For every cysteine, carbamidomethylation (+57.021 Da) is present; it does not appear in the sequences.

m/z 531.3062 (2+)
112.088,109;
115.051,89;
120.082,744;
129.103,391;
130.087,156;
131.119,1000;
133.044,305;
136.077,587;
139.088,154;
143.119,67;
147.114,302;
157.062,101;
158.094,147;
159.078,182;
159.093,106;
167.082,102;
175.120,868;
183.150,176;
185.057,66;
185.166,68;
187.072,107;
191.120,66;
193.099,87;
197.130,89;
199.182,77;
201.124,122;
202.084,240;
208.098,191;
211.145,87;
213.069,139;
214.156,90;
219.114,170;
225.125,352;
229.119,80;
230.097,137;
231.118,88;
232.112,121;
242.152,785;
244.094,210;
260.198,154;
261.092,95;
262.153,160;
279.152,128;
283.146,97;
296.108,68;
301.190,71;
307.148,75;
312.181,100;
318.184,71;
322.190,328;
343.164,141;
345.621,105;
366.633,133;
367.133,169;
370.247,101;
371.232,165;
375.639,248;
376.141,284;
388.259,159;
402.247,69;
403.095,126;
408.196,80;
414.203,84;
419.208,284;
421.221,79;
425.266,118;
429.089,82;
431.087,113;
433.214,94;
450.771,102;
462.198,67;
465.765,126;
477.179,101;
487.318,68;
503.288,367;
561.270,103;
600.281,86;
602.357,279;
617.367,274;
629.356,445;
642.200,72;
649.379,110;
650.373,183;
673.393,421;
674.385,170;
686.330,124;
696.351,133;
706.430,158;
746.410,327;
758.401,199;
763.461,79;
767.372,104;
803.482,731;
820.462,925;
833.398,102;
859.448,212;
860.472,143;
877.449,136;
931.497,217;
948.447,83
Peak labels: y7 at 820.462, b2 at 242.152, imm(F) at 120.082, y6 at 673.393, y1-H2O at 129.103, y4 at 503.288, b2-NH3 at 225.125, y1 at 147.114, y5 at 602.357, y8-NH3 at 931.497, y3-NH3 at 371.232, y3 at 388.259, y1-NH3 at 130.087, y2 at 260.198, int VDQ at 343.164, y3-H2O at 370.247, int FAVD at 433.214, a2 at 214.156, int AVDQ at 414.203, int FAV at 318.184
Leading candidate: LQFAVDQLK
Est. probability: 99%
Close rivals: none
Theoretical neutral mass: 1060.5917 Da
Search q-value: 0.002
Protein: BRO1 domain-containing protein (A0A8R1WH06)
Position in protein: 275-283
Species: Bombyx mori
Neutral mass: 1060.598 Da
Residues the ladder does not order: L1-Q2

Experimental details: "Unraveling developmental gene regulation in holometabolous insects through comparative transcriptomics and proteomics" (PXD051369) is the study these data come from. The sample comes from Bombyx mori. Sample conditions: material: whole animal; time: egg, freshly laid (white); stage: egg. The digestion used trypsin. Precursors were fragmented using HCD; instrument: Orbitrap Exploris 480.